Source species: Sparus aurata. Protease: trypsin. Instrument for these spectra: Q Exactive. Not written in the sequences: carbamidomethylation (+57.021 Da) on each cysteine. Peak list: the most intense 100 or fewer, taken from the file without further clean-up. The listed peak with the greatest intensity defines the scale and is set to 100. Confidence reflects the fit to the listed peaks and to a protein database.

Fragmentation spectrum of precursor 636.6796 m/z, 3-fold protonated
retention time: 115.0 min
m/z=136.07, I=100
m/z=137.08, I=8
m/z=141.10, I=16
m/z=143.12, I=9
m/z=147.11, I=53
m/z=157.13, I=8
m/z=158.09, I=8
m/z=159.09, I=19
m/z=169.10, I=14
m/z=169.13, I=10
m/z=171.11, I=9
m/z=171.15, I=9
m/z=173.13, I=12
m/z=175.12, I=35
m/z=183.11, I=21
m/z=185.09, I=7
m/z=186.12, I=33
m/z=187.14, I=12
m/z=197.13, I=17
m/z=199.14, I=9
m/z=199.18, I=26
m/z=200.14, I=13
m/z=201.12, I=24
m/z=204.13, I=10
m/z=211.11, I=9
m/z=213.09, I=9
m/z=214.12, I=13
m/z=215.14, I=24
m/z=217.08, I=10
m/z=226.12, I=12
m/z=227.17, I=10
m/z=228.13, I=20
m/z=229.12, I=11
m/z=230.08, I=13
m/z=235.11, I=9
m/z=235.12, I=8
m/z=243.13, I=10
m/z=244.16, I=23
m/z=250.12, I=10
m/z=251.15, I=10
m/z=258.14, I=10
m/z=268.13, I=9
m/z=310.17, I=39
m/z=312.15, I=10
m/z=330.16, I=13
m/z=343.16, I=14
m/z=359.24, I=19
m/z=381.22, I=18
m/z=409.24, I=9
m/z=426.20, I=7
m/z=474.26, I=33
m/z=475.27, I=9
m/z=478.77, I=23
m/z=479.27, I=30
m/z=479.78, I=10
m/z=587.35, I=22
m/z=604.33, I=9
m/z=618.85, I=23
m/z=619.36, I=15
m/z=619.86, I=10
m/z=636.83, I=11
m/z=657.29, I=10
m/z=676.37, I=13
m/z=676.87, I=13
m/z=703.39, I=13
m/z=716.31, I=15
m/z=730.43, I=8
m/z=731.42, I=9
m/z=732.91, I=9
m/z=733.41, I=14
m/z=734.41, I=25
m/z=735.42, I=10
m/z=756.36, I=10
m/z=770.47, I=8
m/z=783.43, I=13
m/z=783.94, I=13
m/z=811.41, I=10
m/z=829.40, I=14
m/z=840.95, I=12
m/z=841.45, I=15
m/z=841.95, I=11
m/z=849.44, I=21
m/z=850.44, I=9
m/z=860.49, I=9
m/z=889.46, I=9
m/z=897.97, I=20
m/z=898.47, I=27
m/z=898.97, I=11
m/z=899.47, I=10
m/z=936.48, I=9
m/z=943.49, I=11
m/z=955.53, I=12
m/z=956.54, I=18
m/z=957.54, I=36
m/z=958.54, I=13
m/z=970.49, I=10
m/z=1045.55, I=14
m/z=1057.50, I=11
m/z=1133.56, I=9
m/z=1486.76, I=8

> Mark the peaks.
y1 147.11
y2 310.17
y3 409.24
y11++ 618.85
y12++ 676.37
y13++ 732.91
y14++ 783.43
y15++ 840.95
y16++ 897.97
b2 228.13
b3 343.16
y16-NH3++ 889.46
b2-NH3 211.11
b4-H2O 426.20
a2 200.14
int SGL 258.14
int DTI-H2O 312.15
int DTI 330.16
imm. Y 136.07
imm. Y isotope 137.08
y11++ isotope 619.36
y11++ 2nd isotope 619.86
y12++ isotope 676.87
y13++ isotope 733.41
y14++ isotope 783.94
y15++ isotope 841.45
y15++ 2nd isotope 841.95
y16++ isotope 898.47
y16++ 2nd isotope 898.97
y16++ 3rd isotope 899.47

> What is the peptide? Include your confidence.
INDTIDFRGPSGLLVYK, 99%
Likely also present: LNEHYVNTSDFLDAIR [z=3] - y1 175.12, y3 359.24, y4 474.26, y5 587.35, b5 657.29, y6 734.41, b6 756.36, y7 849.44, y8 936.48